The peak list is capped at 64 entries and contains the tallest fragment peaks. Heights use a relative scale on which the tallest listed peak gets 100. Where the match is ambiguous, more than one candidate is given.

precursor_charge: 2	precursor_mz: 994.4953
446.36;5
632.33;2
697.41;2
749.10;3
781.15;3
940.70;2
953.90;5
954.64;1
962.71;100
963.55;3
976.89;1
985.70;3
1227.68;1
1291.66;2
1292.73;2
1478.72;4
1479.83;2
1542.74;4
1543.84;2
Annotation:
446.36: y(4)
632.33: y(6) +AD
1291.66: y(13)
781.15: y(15)^2+ +IR
697.41: b(6)
1227.68: b(12)
1542.74: b(15) +EAD
985.70: prec-H2O^2+
1292.73: y(13) 13C
Likeliest peptide: AINEIRPGM[+15.9949]TGAEADAISR
Estimated probability: 0.90
Mods: oxidation on M9 | Chemical formula: C81H138N26O30S | Matched intensity: 16% | Bond coverage: 5 of 18 | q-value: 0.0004 | Protein: Proline dipeptidase (NWMN_1434, A0A0H3KCW8) | Organism: Staphylococcus aureus | Measured neutral mass: 1986.976 Da | Residues the ladder does not order: A1-E4, I5-R6, P7-A12, A14-D15, A16-R19

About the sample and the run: Organism(s): Staphylococcus aureus subsp. aureus str. Newman. Protein cleavage by trypsin. Fragmentation was done with CID. Fragment masses are of low resolution, good to about 0.5 m/z.